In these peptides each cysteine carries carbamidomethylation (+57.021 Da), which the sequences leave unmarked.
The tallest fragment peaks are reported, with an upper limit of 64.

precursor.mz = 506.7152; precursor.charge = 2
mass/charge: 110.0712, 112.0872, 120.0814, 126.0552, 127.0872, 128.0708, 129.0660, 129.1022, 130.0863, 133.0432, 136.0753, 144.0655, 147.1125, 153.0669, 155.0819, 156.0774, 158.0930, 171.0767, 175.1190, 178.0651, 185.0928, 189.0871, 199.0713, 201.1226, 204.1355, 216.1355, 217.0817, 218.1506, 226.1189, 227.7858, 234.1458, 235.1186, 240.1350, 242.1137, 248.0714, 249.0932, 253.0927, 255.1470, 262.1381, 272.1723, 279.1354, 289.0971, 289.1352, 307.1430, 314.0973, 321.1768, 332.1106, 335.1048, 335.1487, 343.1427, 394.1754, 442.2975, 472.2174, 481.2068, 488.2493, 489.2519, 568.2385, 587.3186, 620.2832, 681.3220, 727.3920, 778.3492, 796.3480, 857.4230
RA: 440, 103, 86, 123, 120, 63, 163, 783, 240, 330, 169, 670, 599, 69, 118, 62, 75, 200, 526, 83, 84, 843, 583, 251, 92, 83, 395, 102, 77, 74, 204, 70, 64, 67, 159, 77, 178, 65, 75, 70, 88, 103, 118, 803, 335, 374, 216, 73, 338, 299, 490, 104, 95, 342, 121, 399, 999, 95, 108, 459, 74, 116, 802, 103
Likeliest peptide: DTDLSCSSK
Certainty: 99%
Not ruled out: none
Modified residues: only the fixed ones
Chemical formula: C38H65N11O19S
Theoretical neutral mass: 1011.4179 Da
Share of listed intensity explained: 51%
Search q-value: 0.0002
Protein's organism: Mus musculus
Observed mass: 1011.416 Da
Ion assignments: y1-H2O+ 129.1022, y1-NH3+ 130.0863, imm(C(cam)) 133.0432, y1+ 147.1125, a2+ 189.0871, b2-H2O+ 199.0713, internal-LS 201.1226, y2-H2O+ 216.1355, b2+ 217.0817, y2+ 234.1458, internal-SC 248.0714, b3-H2O+ 314.0973, y3+ 321.1768, b3+ 332.1106, y4+ 481.2068, y5+ 568.2385, y6+ 681.3220, y7+ 796.3480

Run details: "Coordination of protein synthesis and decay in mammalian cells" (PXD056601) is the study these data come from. The sample originates from Mus musculus. Proteins were proteolysed with trypsin. MS instrument: Orbitrap Exploris 480 | fragmentation: HCD.